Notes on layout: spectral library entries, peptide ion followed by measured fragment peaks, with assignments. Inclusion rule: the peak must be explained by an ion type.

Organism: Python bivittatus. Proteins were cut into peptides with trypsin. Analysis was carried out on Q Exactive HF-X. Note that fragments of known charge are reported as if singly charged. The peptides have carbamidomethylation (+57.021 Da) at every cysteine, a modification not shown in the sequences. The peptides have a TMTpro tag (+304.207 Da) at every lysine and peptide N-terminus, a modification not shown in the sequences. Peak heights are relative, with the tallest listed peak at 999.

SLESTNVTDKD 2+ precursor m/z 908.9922
pico 1816.98 intens. 999 = precursor
pico 566.35 intens. 170 = y2
pico 1251.64 intens. 132 = b9
pico 782.42 intens. 110 = y4
pico 634.37 intens. 103 = b3
pico 1035.56 intens. 89 = b7
pico 936.50 intens. 89 = b6
pico 392.25 intens. 75 = b1
pico 1183.61 intens. 68 = y8
pico 305.21 intens. 65 = tag ion
pico 1683.94 intens. 54 = b10
pico 681.37 intens. 47 = y3
pico 505.33 intens. 44 = b2
pico 995.53 intens. 43 = y6
pico 721.40 intens. 41 = b4
pico 881.49 intens. 37 = y5
pico 822.45 intens. 34 = b5
pico 1425.74 intens. 31 = y10
pico 1312.66 intens. 30 = y9
pico 1136.61 intens. 29 = b8
pico 1096.58 intens. 29 = y7
pico 1007.57 intens. 22 = a7
pico 1655.94 intens. 18 = a10
pico 606.38 intens. 18 = a3
pico 477.34 intens. 13 = a2
pico 364.25 intens. 12 = a1
pico 918.48 intens. 12 = b6-H2O
pico 804.44 intens. 12 = b5-H2O
pico 487.32 intens. 10 = b2-H2O
pico 1294.64 intens. 10 = y9-H2O
Probability correct: 0.99